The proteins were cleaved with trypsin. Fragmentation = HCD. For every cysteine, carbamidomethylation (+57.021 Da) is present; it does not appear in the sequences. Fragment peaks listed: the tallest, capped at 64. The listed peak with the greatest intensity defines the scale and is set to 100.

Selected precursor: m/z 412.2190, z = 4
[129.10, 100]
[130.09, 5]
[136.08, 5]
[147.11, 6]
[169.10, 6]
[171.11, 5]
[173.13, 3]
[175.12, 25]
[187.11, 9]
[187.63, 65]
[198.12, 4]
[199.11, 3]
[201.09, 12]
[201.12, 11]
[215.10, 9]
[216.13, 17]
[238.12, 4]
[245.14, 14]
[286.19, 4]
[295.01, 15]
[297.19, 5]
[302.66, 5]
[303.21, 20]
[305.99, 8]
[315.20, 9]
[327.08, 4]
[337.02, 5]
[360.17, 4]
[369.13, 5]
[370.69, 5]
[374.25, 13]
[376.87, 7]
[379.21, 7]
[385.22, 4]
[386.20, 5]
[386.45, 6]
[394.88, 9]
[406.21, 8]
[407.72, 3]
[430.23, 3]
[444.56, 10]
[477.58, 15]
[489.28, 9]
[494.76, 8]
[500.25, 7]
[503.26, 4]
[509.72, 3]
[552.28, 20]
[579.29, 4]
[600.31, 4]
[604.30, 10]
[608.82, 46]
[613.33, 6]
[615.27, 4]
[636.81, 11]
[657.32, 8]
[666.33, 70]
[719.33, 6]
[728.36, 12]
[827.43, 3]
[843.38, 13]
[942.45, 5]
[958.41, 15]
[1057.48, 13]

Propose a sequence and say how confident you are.
SKVDLDRLN(+0.98)DDAKR
Est. probability: 99%

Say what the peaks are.
175.12 y1, 303.21 y2, 374.25 y3, 187.63 y3^2, 489.28 y4, 245.14 y4^2, 604.30 y5, 302.66 y5^2, 719.33 y6, 360.17 y6^2, 494.76 y8^2, 552.28 y9^2, 608.82 y10^2, 406.21 y10^3, 666.33 y11^2, 444.56 y11^3, 477.58 y12^3, 216.13 b2, 315.20 b3, 430.23 b4, 579.29 b10^2, 636.81 b11^2, 286.19 y2-17, 657.32 y11-18^2, 198.12 b2-18, 199.11 b2-17, 297.19 b3-18, 187.11 internal VD-28, 215.10 internal VD, 385.22 internal LDR, 500.25 internal DLDR